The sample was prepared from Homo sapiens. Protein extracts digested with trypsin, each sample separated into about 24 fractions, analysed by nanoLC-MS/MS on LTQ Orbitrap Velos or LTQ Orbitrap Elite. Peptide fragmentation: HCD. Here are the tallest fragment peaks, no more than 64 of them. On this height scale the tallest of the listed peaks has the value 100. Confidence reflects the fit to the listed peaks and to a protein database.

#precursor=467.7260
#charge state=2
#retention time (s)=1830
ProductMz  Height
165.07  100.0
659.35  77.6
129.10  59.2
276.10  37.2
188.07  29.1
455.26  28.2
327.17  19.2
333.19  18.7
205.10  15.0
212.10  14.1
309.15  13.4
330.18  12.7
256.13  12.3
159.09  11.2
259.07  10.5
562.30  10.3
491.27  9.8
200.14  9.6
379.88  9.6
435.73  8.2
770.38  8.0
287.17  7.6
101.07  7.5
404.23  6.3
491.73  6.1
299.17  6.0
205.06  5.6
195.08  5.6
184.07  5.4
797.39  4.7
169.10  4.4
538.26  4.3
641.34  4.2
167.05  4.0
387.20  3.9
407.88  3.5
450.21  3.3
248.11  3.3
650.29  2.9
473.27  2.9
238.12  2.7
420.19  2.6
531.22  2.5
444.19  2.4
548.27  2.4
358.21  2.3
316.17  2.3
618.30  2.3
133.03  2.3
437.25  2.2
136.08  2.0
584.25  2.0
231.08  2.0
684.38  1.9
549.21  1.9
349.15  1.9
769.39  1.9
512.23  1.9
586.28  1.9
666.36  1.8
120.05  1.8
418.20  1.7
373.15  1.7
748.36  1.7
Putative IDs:
  M(+15.99)QPASAKW	99%
Modified residues: oxidation on M1 | Calculated mass: 933.4378 Da | Intensity explained: 55% | Protein's organism: Homo sapiens | Precursor neutral mass: 933.437 Da | Order not fixed by the main ion series: M1-Q2
Fragment assignments: 659.35 y6 | 276.10 b2 | 455.26 PASAK internal | 327.17 PASA internal | 333.19 y2 | 205.10 y1 | 212.10 b2-CH4SO | 309.15 b3-CH4SO | 330.18 y6²⁺ | 256.13 PAS internal | 159.09 imm W | 259.07 b2-NH3 | 562.30 y5 | 491.27 y4 | 435.73 parent-CH4SO²⁺ | 770.38 y7-NH3 | 287.17 SAK internal | 101.07 imm Q | 404.23 y3 | 538.26 b6-CH4SO | 641.34 y6-H2O | 248.11 a2 | 238.12 PAS-H2O internal | 531.22 b5 | 444.19 b4 | 358.21 ASAK internal | 316.17 y2-NH3 | 584.25 b6-H2O | 769.39 y7-H2O | 666.36 b7-CH4SO | 120.05 a1 | 373.15 b3